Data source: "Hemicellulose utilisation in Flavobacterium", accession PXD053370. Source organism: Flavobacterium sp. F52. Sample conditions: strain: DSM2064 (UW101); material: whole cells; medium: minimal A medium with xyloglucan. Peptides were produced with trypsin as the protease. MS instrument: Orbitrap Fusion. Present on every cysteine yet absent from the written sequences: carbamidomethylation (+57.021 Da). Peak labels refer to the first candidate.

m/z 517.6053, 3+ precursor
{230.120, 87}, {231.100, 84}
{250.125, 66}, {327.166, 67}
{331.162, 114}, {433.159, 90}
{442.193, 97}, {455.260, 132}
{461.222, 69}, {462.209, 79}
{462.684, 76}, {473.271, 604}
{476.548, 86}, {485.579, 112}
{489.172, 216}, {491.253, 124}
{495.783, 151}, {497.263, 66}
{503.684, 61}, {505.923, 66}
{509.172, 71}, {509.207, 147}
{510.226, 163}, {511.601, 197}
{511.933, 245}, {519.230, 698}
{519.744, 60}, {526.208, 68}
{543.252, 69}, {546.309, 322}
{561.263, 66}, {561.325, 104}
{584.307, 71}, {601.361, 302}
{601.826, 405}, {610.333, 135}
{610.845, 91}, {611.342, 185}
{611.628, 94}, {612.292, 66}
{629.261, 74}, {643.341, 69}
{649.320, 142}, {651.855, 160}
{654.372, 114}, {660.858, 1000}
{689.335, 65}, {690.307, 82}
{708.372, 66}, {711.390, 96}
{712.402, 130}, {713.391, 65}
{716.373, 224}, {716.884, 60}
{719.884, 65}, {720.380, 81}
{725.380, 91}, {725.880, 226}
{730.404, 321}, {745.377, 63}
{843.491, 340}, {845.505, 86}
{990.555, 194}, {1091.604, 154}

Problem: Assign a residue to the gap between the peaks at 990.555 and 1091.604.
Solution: Gap: 101.049 | Match: threonine (T) | Residue mass: 101.048

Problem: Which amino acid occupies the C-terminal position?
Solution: Lysine, K.

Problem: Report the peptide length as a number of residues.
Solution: The peptide has 13 residues.

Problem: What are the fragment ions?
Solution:
- y4, 473.271
- y5, 601.361
- y6, 730.404
- y7, 843.491
- y8, 990.555
- y8^2, 495.783
- y9, 1091.604
- y9^2, 546.309
- y10^2, 610.333
- y11^2, 660.858
- y12^2, 725.380
- b2, 231.100
- y4-18, 455.260
- y6-18, 712.402
- y6-17, 713.391
- y10-17^2, 601.826
- y11-18^2, 651.855
- y12-18^2, 716.373
- b4-18, 442.193
- b6-18, 690.307
- precursor-18^3, 511.601
- precursor-17^3, 511.933
- int PTQ, 327.166
- int TQT, 331.162

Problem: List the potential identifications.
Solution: TETQTFLEKPTQK
Confidence in the match: 0.99

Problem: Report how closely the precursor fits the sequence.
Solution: Since the calculated m/z is 517.6069, the error works out to -3.0 ppm.

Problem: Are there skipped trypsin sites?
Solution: No.

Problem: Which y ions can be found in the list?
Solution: y4, y5, y6, y7, y8, y9, y10, y11 and y12.